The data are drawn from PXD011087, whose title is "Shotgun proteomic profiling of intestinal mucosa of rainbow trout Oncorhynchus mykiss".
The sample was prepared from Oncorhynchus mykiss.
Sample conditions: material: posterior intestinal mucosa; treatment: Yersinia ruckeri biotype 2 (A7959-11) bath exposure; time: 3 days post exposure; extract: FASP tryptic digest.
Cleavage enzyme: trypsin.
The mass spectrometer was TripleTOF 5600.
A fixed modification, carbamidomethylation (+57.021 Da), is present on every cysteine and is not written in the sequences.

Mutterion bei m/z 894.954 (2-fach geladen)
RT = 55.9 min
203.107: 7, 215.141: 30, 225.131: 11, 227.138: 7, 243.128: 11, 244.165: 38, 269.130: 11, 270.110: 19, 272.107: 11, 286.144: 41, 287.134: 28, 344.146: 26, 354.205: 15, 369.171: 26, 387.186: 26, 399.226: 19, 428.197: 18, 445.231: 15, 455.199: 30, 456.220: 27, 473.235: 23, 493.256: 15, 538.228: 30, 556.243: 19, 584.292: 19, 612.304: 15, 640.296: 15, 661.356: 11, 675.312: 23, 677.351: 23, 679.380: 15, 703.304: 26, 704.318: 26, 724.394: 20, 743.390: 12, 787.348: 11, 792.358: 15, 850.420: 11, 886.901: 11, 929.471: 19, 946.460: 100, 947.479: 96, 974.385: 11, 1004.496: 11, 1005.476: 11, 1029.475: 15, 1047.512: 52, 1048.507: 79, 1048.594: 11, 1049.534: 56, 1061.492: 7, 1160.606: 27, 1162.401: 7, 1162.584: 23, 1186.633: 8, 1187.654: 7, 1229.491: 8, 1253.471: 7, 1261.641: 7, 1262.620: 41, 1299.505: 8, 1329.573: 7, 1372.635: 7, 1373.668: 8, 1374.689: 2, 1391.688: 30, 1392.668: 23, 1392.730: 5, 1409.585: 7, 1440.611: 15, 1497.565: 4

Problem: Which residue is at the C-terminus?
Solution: Residue: lysine (K).

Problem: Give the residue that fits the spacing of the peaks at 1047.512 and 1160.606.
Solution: The gap amounts to 113.094; the matching residue is leucine or isoleucine (L/I) at residue mass 113.084.

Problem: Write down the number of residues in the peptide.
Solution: The peptide is 17 residues long.

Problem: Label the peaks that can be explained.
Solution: 244.165: y2 +PK | 677.351: y6 | 946.460: y9 +PGD | 1047.512: y10 +T | 1160.606: y11 +I | 1261.641: y12 +T | 286.144: b3 +GVE | 399.226: b4 +I | 227.138: y2-NH3 | 1373.668: y13-NH3 | 743.390: y14-H2O++ | 724.394: b7-H2O | 270.110: PGD internal | 287.134: GQT internal | 445.231: ETIT internal

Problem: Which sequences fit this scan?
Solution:
#1 GVEIETITPGDGQTFPK (99%)

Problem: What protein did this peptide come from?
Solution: peptidylprolyl isomerase (fkb1b, A0A8C7Q071), residues 19 to 35 (shared; other genes: 1).

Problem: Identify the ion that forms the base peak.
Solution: mz=946.460; ion=y9; description=the last 9 residues (PGDGQTFPK), charge 1+

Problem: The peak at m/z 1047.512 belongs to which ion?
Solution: What appears at m/z 1047.512 is y10, namely the last 10 residues (TPGDGQTFPK), charge 1+.

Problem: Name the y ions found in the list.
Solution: y2, y6, y9, y10, y11 and y12.